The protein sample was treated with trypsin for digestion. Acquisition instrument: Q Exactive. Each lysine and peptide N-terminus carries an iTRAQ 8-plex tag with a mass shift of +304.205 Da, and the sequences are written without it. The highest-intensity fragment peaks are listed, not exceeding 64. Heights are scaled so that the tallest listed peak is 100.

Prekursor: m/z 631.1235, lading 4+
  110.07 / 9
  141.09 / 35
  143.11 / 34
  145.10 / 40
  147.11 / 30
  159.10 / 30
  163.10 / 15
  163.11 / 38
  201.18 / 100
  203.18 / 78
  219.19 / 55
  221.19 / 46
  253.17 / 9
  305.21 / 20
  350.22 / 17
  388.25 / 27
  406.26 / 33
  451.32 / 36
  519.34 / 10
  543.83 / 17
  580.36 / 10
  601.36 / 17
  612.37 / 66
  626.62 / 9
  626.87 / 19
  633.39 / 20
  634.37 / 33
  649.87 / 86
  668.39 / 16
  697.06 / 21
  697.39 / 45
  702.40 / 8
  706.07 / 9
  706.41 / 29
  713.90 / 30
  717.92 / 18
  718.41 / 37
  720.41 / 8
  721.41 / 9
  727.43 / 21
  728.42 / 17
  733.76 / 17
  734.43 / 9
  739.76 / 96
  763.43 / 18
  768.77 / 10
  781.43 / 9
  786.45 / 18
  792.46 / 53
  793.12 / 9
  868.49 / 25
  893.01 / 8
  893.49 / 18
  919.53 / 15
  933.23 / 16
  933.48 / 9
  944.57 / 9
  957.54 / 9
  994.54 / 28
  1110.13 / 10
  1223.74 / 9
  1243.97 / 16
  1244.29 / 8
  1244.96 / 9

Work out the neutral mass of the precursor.
That works out to 2520.465 Da: (m/z − 1.00728) × 4.

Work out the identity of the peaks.
whole tag 305.21
b1 406.26
y1 451.32
b2 519.34
b7 2+ 543.83
y2 580.36
y12 3+ 601.36
y7 2+ 612.37
prec-H2O 4+ 626.62
prec-NH3 4+ 626.87
b3 633.39
b9 2+ 649.87
y14 3+ 668.39
b4-H2O 702.40
y15 3+ 706.07
b10 2+ 713.90
y9 2+ 718.41
b4 720.41
y3 727.43
b11 2+ 763.43
y12-NH3 2+ 893.01
y7 1223.74

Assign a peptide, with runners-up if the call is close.
1. TINSPLRPN(deam)QVIRFEK (99%)

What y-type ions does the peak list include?
y1, y2, y3, y7, y9, y12, y14 and y15.

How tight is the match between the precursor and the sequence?
With a calculated m/z of 631.1232, the error comes to +0.4 ppm.

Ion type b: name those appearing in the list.
b1, b2, b3, b4, b7, b9, b10 and b11.

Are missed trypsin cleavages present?
1 altogether: after R13.